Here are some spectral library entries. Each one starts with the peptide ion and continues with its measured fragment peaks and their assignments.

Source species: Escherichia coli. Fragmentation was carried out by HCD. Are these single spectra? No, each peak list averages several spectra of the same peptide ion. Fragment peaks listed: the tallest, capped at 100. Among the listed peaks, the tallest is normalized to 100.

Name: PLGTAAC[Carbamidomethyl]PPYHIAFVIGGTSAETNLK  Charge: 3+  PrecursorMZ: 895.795
185.165 7
187.144 100
197.129 12
212.103 9
215.139 39
254.150 7 int. LGT-H2O
272.161 13 int. LGT
288.203 9
322.137 7
340.144 11
355.199 8
373.209 8
374.242 8 y_3
408.224 9
426.236 10
451.757 12
462.232 9
475.289 16 y_4
494.242 10
495.239 13 int. PPYH
497.273 12
519.282 26
534.338 7
543.775 11
559.762 26
569.806 8
579.289 8
595.281 93
600.319 8
604.338 9 y_5
608.328 10 int. PPYHI
630.818 18 b_12-H2O 2+
644.815 98
657.304 13
675.362 11 y_6
679.358 12 int. PPYHIA
701.359 35
706.383 15
707.388 29
724.430 32
762.402 14 y_7
774.890 14
805.459 50
816.409 9
821.415 8
822.414 43
825.410 8
826.427 15
851.423 7
863.453 12 y_8
878.444 10
887.460 9
897.471 79
919.439 8
920.468 24 y_9
925.497 16
935.494 18
938.459 9
940.496 12
958.498 10
959.499 13 y_18 2+
977.491 74 y_10
999.027 10 y_19-H2O 2+
1001.582 26
1008.035 96 y_19 2+
1036.537 11
1037.555 97
1041.496 7
1053.494 9
1085.536 9
1088.056 18 y_20 2+
1090.576 43 y_11
1093.566 36
1110.083 8
1114.650 10
1116.622 8
1121.571 8
1123.572 17 y_21 2+
1138.603 34
1140.581 8
1159.087 15 y_22 2+
1165.593 7
1174.620 9
1189.622 19 y_12
1190.593 7
1209.617 10 y_23 2+
1229.118 8 y_24-H2O 2+
1238.126 38 y_24 2+
1256.630 23
1285.673 46 y_25-H2O 2+
1288.623 19
1302.651 7
1313.603 21
1336.713 15 y_13
1385.673 11
1398.758 16
1401.710 11
1407.745 23 y_14
1520.824 11 y_15
P(correct): 95%